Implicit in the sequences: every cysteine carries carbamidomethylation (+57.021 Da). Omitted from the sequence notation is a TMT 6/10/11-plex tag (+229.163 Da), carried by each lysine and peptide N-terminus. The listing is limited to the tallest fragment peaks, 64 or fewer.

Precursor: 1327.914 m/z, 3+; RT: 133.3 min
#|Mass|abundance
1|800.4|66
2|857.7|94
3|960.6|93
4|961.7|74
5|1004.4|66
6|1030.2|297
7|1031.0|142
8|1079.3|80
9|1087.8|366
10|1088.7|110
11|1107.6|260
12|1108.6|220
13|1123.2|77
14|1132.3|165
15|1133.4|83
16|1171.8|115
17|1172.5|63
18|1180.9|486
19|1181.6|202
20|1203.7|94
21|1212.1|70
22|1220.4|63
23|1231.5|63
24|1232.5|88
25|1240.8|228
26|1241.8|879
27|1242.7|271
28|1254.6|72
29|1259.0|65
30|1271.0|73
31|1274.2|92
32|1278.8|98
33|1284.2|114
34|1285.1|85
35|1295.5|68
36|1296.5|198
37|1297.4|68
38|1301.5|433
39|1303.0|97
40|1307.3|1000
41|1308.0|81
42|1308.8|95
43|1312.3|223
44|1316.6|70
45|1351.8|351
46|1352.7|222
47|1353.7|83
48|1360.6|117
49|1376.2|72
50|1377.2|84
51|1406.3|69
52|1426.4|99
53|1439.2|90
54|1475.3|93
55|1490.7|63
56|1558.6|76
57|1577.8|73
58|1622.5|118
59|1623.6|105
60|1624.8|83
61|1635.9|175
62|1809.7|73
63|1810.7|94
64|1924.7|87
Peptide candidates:
1) LEITNCFPFPQHTEDDADFDEVQYQM[Oxidation]EMMR (confidence 0.40)
2) LEITNCFPFPQHTEDDADFDEVQYQMEM[Oxidation]MR (confidence 0.30)
3) LEITNCFPFPQHTEDDADFDEVQYQMEMM[Oxidation]R (confidence 0.30)
The peaks do not settle the modification site.
From protein: Eukaryotic translation initiation factor 3 subunit H (EIF3H, O15372); Taxon: Homo sapiens
Annotated peaks, taking the likeliest candidate: 1004.4 [y7+] | 1132.3 [y8+] | 1231.5 [y9+] | 1360.6 [y10+] | 1622.5 [y12+] | 1203.7 [y19++] | 800.4 [b5+] | 960.6 [b6+] | 1107.6 [b7+] | 1351.8 [b9+] | 857.7 [b12++] | 1030.2 [b15++] | 1087.8 [b16++] | 1123.2 [b17++] | 1180.9 [b18++] | 1376.2 [b21++] | 1307.3 [y21-H2O++] | 1558.6 [b11-H2O+] | 1171.8 [b18-H2O++] | 1108.6 [b7+ M+1] | 1133.4 [y8+ M+1] | 1352.7 [b9+ M+1] | 1623.6 [y12+ M+1]

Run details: Derived from Homo sapiens. The sample: fraction: 5. For digestion, trypsin was used. Fragmentation was carried out by CID, with Orbitrap Fusion Lumos as the instrument. Low-resolution MS/MS; allow 0.5 m/z on fragment masses.